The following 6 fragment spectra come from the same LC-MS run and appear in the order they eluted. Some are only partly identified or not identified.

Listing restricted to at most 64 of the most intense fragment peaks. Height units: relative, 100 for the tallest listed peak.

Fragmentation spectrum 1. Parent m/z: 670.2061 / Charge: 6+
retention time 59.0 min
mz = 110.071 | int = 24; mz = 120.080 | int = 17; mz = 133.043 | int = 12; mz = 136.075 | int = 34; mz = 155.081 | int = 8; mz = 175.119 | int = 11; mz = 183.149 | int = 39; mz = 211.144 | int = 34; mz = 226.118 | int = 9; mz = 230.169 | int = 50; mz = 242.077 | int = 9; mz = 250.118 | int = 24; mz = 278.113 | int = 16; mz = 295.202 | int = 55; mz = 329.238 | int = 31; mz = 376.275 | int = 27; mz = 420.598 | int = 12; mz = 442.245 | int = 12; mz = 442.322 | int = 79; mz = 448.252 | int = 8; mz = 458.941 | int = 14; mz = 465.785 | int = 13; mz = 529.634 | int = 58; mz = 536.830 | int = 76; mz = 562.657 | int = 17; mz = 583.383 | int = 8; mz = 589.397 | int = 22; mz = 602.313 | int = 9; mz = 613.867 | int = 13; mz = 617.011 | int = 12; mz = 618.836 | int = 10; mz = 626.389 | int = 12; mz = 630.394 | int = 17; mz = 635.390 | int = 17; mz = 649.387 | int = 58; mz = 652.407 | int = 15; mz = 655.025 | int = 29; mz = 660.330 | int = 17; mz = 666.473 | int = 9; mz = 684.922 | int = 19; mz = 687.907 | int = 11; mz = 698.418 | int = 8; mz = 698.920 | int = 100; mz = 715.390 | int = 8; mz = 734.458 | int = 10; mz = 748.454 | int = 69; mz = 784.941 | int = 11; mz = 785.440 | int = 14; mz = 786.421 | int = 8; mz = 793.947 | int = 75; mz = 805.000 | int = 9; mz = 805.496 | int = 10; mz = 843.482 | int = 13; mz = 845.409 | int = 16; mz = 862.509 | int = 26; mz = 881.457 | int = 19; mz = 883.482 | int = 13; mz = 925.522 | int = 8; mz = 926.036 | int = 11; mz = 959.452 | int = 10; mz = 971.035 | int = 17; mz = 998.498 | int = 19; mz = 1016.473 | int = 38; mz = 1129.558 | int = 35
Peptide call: [TMT6plex]-GEWIK[TMT6plex]PGAVVIDC[Carbamidomethyl]GINYVPDDTK[TMT6plex]PN[Deamidated]GRK[TMT6plex]
Confidence in the match: 0.98
Bond coverage: 18 of 27
Assigned peaks:
imm(C(cam)) 133.043
imm(Y) 136.075
internal PG 155.081
internal PGA 226.118
cleaved tag 230.169
internal NY-CO 250.118
internal NY 278.113
y3^2+ 295.202
y1 376.275
y7^3+ 420.598
y8^3+ 458.941
y10^3+ 529.634
b5^2+ 536.830
y11^3+ 562.657
y3 589.397
b3 602.313
b7^2+ 613.867
y12^3+ 617.011
y7^2+ 630.394
b8^2+ 649.387
y13^3+ 655.025
y8^2+ 687.907
b9^2+ 698.920
b4 715.390
b10^2+ 748.454
y10-H2O^2+ 784.941
y10-NH3^2+ 785.440
internal PDDTK[TMT6plex] 786.421
y10^2+ 793.947
b11^2+ 805.000
b11^2+ isotope 805.496
y11^2+ 843.482
b12^2+ 862.509
b14^2+ 971.035

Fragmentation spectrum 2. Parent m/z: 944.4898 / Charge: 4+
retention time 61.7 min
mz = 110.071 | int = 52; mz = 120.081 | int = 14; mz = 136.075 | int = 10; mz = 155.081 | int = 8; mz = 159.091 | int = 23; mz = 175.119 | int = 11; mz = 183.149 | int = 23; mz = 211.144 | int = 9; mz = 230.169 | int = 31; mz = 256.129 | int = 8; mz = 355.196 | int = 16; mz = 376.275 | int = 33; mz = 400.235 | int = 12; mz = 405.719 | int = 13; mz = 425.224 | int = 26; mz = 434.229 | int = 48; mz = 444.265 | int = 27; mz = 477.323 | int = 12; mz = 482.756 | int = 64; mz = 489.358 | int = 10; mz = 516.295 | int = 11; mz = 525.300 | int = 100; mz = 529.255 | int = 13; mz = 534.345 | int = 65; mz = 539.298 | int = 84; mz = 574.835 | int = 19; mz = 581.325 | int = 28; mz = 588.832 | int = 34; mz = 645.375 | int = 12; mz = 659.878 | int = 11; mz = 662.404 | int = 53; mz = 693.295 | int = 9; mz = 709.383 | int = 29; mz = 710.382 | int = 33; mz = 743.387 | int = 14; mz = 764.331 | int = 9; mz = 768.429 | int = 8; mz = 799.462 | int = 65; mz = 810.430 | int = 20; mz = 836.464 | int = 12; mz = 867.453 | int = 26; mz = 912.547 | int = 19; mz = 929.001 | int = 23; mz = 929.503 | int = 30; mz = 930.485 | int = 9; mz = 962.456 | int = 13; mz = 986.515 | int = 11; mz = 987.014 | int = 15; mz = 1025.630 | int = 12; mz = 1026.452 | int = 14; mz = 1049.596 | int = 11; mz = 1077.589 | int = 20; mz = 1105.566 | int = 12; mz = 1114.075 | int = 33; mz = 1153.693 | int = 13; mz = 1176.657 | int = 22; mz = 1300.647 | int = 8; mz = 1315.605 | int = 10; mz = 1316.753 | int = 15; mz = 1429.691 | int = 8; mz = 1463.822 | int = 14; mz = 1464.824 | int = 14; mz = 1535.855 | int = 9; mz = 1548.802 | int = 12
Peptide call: [TMT6plex]-VDHQTGPIVWGEPGTN[Deamidated]GQHAFYQLIHQGTK[TMT6plex]
Confidence in the match: 0.98
Bond coverage: 23 of 29
Assigned peaks:
imm(H) 110.071
imm(F) 120.081
imm(Y) 136.075
internal GP 155.081
imm(W) 159.091
internal PI-CO 183.149
internal PI 211.144
cleaved tag 230.169
internal TGP 256.129
b4^2+ 355.196
y1 376.275
y5^2+ 400.235
b5^2+ 405.719
b6-H2O^2+ 425.224
b6^2+ 434.229
b2 444.265
y2 477.323
b7^2+ 482.756
y3 534.345
b8^2+ 539.298
b3 581.325
b9^2+ 588.832
y4-NH3 645.375
y4 662.404
b4 709.383
b11^2+ 710.382
y5 799.462
b5 810.430
y12^2+ 836.464
b6 867.453
y6 912.547
y14^2+ 929.001
y14^2+ isotope 929.503
y15^2+ 986.515
y15^2+ isotope 987.014
y7 1025.630
a8 1049.596
b8 1077.589
y18-NH3^2+ 1105.566
y18^2+ 1114.075
y8 1153.693
b9 1176.657
y9 1316.753
y10 1463.822
y10 isotope 1464.824
b12 1548.802

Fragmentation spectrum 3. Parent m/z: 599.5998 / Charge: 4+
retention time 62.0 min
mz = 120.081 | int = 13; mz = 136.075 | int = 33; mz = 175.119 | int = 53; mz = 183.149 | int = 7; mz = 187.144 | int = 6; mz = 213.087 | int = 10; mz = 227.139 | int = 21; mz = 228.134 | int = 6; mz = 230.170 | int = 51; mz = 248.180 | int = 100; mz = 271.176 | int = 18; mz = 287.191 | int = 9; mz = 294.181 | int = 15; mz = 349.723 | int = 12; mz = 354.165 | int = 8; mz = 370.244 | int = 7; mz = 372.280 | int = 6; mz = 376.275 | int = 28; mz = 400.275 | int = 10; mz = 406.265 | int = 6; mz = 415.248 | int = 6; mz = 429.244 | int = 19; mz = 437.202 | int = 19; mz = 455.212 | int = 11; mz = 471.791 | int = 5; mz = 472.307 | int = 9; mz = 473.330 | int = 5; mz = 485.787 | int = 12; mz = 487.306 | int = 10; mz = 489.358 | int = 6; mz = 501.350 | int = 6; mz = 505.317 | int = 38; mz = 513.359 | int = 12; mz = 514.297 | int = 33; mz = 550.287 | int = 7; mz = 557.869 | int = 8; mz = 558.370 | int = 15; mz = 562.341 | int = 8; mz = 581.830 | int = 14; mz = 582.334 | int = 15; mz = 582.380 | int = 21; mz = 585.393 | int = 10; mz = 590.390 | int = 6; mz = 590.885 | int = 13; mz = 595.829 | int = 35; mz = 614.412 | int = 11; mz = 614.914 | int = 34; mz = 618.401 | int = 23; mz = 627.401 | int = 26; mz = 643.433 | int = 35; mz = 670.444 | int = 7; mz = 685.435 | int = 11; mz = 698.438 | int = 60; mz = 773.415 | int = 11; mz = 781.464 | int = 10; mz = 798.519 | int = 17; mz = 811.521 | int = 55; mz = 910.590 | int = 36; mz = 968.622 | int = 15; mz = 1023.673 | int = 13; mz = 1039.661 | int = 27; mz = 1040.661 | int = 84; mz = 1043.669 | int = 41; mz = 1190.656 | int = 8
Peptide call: K[TMT6plex]HSQFIGYPITLYLEK[TMT6plex]
Confidence in the match: 0.60
Could also be: [TMT6plex]-KHSQFIGYPITLYLEK[TMT6plex] (prob. 0.35)
Assigned peaks for the first candidate:
imm(F) 120.081
imm(Y) 136.075
cleaved tag 230.170
y1 376.275
b5^2+ 429.244
b6^2+ 485.787
y2-H2O 487.306
y2 505.317
b7^2+ 514.297
b8^2+ 595.829
y3 618.401
y4 781.464
b8 1190.656

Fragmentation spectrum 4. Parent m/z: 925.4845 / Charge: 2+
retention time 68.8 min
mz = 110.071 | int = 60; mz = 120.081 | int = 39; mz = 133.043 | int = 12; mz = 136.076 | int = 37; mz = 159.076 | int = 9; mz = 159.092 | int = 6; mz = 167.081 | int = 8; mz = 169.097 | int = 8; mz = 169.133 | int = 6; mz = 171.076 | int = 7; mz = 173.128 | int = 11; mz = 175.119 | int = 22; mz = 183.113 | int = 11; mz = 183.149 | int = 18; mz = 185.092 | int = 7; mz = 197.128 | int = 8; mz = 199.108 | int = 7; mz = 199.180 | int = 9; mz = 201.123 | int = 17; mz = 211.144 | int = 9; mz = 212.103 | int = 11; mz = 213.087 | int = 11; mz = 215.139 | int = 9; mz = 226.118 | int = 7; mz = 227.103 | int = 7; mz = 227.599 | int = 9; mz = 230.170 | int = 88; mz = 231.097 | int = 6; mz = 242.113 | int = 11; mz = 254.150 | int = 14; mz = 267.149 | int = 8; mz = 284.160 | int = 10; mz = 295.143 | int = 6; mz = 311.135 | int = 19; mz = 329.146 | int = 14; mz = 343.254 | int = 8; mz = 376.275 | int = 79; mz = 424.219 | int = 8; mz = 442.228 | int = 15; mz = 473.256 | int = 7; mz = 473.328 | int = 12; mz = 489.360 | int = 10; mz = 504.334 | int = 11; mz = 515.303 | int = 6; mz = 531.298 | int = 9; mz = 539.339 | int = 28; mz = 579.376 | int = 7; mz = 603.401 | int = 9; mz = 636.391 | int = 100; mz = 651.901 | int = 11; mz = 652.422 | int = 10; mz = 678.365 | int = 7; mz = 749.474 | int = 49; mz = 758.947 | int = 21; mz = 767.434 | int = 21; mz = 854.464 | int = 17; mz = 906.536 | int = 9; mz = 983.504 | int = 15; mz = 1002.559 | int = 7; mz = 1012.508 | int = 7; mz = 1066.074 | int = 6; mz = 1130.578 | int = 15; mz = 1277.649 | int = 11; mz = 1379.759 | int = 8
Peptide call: ISATSIFFESMPYK[TMT6plex]
Confidence in the match: 0.99
Bond coverage: 9 of 13
Assigned peaks:
imm(F) 120.081
imm(Y) 136.076
internal SA 159.076
a2 173.128
b2-H2O 183.113
b2 201.123
cleaved tag 230.170
b3-H2O 254.150
internal FF-CO 267.149
internal FF 295.143
y1 376.275
b5-H2O 442.228
y2 539.339
y3 636.391
y4 767.434
y5 854.464
y6 983.504
y7 1130.578
y8 1277.649

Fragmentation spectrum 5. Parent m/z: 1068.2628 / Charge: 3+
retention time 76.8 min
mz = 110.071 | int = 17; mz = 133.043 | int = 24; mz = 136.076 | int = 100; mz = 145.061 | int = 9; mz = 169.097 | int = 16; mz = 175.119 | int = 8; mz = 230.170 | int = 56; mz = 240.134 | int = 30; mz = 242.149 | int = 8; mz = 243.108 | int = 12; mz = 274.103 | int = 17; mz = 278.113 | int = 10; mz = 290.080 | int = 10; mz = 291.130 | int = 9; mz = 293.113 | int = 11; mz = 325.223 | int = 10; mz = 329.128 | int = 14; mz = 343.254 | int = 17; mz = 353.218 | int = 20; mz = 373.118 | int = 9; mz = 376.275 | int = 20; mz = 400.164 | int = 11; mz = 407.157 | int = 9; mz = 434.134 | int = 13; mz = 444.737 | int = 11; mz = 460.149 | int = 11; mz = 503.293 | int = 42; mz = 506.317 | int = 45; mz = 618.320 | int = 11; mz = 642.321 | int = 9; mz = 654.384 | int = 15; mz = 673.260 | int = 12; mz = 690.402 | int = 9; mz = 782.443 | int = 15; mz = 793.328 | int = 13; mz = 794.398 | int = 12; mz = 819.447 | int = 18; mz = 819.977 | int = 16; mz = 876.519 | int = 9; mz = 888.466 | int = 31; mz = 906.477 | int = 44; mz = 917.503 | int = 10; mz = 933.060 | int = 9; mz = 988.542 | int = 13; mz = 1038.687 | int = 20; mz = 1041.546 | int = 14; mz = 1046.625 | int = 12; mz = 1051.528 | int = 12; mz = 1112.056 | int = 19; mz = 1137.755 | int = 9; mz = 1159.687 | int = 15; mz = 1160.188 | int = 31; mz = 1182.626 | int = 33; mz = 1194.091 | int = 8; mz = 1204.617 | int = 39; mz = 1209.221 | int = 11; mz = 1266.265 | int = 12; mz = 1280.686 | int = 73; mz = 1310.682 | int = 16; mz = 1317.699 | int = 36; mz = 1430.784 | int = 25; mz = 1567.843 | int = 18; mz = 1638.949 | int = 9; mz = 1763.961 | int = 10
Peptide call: SGEC[Carbamidomethyl]PAALVGGINLLLK[TMT6plex]PNTSVQFMK[TMT6plex]
Confidence in the match: 0.90
Bond coverage: 10 of 25
Assigned peaks:
imm(C(cam)) 133.043
b2 145.061
cleaved tag 230.170
b3 274.103
y1 376.275
b4 434.134
y3 654.384
b7 673.260
y4 782.443
y17^2+ 1159.687
y17^2+ isotope 1160.188
y18^2+ 1209.221
y9 1280.686

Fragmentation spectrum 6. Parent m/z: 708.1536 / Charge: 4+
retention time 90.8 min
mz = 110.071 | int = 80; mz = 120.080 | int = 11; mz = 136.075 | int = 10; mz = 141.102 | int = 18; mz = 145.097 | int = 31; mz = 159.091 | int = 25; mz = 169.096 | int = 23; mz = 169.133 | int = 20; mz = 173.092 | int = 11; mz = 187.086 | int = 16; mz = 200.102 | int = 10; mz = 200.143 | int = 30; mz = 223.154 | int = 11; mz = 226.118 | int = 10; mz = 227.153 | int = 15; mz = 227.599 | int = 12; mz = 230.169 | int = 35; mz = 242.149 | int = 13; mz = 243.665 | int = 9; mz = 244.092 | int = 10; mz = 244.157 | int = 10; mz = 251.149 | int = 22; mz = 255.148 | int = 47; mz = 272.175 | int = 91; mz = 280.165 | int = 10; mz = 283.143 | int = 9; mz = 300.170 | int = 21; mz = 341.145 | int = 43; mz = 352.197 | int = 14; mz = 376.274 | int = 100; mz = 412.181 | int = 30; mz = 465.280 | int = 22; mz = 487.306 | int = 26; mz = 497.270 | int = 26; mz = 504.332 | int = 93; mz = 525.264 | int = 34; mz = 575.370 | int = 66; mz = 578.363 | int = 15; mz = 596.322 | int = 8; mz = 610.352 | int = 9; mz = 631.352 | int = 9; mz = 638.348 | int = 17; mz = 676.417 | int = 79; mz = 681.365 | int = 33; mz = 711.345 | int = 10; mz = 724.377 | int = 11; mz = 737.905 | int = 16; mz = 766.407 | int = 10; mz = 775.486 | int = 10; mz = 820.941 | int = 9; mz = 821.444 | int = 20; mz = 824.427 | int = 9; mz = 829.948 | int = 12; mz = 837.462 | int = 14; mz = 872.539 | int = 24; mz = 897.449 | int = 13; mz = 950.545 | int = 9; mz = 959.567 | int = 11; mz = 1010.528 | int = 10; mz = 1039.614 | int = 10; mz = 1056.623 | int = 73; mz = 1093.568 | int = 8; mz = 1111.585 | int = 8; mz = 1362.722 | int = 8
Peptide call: WLPAGDALLQMITIHLPSPVTAQK[TMT6plex]
Confidence in the match: 0.90
Bond coverage: 11 of 23
Assigned peaks:
imm(H) 110.071
internal PA-CO 141.102
internal TA-CO 145.097
imm(W) 159.091
internal PA 169.096
internal TA 173.092
internal AQ 200.102
internal IH-CO 223.154
internal PAG 226.118
cleaved tag 230.169
internal LQ 242.149
internal AGD 244.092
y2-NH3^2+ 244.157
internal IH 251.149
a2 272.175
b2 300.170
internal PAGD 341.145
internal TIH 352.197
y1 376.274
internal PAGDA 412.181
internal ITIH 465.280
y2-NH3 487.306
internal PVTAQ 497.270
y2 504.332
internal PAGDAL 525.264
y3 575.370
y4 676.417
b7 711.345
y5 775.486
b8 824.427
y6 872.539
y7 959.567
y8 1056.623

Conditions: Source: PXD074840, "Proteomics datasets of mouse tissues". Sampled organism(s): Mus musculus. Tissue-resolved proteome and N-glycoproteome atlas of adult male and female C57BL/6N mice across many tissues. Each tissue was analysed as a TMT 11-plex set of five males and five females plus a pooled reference. Recorded for this sample: strain: C57BL/6N; sex: male and female mixed in TMT set. Enzymatic digestion was performed using trypsin. Instrument = Orbitrap Exploris 240; fragmentation = HCD.